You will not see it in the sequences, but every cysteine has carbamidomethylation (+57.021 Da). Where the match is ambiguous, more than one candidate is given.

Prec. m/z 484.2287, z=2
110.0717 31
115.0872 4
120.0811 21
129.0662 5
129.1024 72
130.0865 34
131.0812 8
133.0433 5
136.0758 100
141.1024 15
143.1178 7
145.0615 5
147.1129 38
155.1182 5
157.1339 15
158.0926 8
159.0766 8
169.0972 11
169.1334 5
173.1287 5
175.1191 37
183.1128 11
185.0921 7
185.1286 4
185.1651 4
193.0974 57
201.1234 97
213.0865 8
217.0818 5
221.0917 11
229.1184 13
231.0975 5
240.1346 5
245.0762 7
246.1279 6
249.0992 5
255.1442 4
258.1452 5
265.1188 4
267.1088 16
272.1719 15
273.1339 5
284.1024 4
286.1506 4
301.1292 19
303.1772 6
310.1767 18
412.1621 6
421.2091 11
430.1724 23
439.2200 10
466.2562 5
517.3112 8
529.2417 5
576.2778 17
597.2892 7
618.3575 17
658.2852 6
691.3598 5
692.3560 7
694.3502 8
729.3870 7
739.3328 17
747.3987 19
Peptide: DLYHEYK (confidence 99%)
PTMs: none; Error: -1.9 ppm; Explained intensity: 57%; Cleavages seen: 5 of 6; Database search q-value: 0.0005; Residues the ladder does not order: D1-L2
Identified fragments: 136.0758: immonium Y; 201.1234: a2; 129.1024: y1-H2O; 147.1129: y1; 130.0865: y1-NH3; 110.0717: immonium H; 430.1724: internal YHE; 301.1292: internal YH; 310.1767: y2; 576.2778: y4; 739.3328: y5; 267.1088: internal HE; 229.1184: b2; 421.2091: y3-H2O; 439.2200: y3; 412.1621: internal YHE-H2O; 658.2852: b5; 273.1339: internal YH-CO; 529.2417: b4; 249.0992: internal HE-H2O

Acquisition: For digestion, trypsin was used. The data come from Q Exactive.